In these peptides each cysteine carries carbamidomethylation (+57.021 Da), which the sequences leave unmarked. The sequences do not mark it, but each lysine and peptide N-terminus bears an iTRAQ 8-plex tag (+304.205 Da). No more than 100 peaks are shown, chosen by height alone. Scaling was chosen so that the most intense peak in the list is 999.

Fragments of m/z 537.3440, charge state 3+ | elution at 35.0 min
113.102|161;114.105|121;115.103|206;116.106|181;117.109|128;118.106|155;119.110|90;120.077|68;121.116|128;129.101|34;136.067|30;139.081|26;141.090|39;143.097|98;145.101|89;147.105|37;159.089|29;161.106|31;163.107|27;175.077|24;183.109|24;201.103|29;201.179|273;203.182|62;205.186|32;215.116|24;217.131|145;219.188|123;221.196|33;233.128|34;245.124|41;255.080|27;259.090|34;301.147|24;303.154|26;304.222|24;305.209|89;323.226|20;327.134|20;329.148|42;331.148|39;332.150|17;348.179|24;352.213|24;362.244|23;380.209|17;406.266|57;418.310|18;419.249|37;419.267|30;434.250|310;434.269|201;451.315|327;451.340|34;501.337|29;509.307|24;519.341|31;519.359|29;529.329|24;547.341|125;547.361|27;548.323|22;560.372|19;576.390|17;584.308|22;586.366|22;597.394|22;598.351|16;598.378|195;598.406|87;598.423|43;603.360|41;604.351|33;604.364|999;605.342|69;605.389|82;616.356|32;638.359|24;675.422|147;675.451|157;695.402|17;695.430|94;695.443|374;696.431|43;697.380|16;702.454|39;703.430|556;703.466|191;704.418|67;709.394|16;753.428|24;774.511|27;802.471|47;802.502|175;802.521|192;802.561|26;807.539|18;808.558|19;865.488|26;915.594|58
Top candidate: ELGVVLPFK [very high]
Modifications: only the fixed ones
Elemental formula: C63[13C]14H128N16[15N]2O18
Error: +2.3 ppm
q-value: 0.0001
Order not fixed by the main ion series: none
Fragment annotation:
| m/z | ion |
|---|---|
| 113.10 | reporter |
| 114.11 | reporter |
| 115.10 | reporter |
| 116.11 | reporter |
| 117.11 | reporter |
| 118.11 | reporter |
| 119.11 | reporter |
| 121.12 | reporter |
| 406.27 | a1 |
| 434.25 | b1 |
| 451.32 | y1 |
| 519.34 | a2 |
| 529.33 | b2-18 |
| 547.34 | b2 |
| 598.38 | y2 |
| 604.36 | b3 |
| 695.44 | y3 |
| 703.43 | b4 |
| 802.50 | b5 |
| 915.59 | b6 |

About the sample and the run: Sample origin: Arachis hypogaea. Sample details: run type: fraction series; material: shell; extract: high-pH reversed-phase peptide fraction; itraq channels: mixed treatment conditions. Cleaved with trypsin. Acquired on TripleTOF 5600.